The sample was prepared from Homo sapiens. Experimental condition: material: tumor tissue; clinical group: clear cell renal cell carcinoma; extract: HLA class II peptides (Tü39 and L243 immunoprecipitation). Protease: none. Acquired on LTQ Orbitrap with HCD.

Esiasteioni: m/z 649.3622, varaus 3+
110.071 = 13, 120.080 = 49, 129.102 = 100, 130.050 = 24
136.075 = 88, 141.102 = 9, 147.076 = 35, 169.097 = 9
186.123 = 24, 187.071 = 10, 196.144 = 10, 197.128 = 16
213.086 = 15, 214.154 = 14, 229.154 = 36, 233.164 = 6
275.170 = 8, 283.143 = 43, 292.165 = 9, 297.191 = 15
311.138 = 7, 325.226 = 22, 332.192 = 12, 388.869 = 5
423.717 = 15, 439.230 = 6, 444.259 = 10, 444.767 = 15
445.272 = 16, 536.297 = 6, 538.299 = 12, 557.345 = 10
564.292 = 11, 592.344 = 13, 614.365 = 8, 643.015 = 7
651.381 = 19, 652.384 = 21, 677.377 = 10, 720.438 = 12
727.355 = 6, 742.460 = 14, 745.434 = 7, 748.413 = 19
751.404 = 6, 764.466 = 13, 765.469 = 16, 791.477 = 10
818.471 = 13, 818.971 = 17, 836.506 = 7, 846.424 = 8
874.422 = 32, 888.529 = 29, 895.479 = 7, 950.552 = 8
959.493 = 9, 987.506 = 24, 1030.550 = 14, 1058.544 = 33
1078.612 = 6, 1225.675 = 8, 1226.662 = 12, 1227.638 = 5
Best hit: YFPRYFIAPAKFLGKQ
Assignment confidence: 0.99
PTMs: none
Monoisotopic mass: 1945.0614 Da
Precursor error: +1.7 ppm
Bonds covered: 13 of 15
Source protein: Laminin subunit gamma-1 (LAMC1, P11047)
Protein positions: 554-569
Species: Homo sapiens
Fragment annotation: 147.076 [y1] | 275.170 [y2] | 332.192 [y3] | 445.272 [y4] | 592.344 [y5] | 720.438 [y6] | 791.477 [y7] | 888.529 [y8] | 444.767 [y8++] | 818.471 [y14++] | 311.138 [b2] | 564.292 [b4] | 727.355 [b5] | 874.422 [b6] | 987.506 [b7] | 1058.544 [b8] | 751.404 [b12++] | 130.050 [y1-NH3] | 283.143 [a2] | 536.297 [a4] | 846.424 [a6] | 1030.550 [a8] | 141.102 [int AP-CO] | 169.097 [int AP] | 186.123 [int GK] | 297.191 [int PAK] | 444.259 [int PAKF] | 557.345 [int PAKFL] | 614.365 [int PAKFLG] | 677.377 [int PRYFI] | 748.413 [int PRYFIA] | 120.080 [imm F] | 136.075 [imm Y] | 818.971 [y14++ M+1]
Probably co-isolated: QLGEYKFQNALLVRYT (3+, m/z 648.35): 439.230 [y3] | 538.299 [y4] | 651.381 [y5] | 764.466 [y6]